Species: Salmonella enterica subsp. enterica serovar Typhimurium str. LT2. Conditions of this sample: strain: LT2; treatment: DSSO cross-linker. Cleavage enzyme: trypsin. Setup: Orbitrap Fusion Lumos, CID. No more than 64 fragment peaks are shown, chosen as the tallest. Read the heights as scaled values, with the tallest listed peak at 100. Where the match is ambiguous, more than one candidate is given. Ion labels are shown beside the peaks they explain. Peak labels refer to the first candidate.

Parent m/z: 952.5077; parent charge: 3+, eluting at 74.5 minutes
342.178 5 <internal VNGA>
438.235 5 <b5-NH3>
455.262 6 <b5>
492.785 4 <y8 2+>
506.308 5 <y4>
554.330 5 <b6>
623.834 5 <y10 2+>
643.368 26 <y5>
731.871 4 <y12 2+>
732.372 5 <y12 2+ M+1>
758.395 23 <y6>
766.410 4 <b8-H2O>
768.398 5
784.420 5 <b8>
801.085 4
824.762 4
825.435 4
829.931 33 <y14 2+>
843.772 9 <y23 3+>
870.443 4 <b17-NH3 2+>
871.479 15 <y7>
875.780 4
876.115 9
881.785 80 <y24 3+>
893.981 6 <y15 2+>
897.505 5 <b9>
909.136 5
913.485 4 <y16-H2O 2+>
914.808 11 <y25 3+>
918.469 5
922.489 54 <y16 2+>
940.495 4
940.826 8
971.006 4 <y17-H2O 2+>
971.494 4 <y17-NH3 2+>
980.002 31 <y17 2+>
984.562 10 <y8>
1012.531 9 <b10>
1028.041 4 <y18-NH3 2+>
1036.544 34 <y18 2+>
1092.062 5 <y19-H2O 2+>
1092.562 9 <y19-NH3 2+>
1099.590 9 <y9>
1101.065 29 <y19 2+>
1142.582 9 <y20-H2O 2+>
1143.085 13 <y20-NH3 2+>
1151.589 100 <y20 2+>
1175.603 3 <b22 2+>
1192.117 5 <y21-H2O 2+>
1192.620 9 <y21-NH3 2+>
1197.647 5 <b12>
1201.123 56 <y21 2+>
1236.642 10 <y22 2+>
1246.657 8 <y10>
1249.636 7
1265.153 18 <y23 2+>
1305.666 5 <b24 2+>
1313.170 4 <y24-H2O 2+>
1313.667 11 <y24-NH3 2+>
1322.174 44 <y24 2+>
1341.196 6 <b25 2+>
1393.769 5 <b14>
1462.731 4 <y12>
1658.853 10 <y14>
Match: IVNGAVTELDGKPVSEFDLIDHFIAR
Conf.: very strong, 99%
Modified residues: none
Calculated monoisotopic mass: 2854.4865 Da
Share of listed intensity explained: 93%
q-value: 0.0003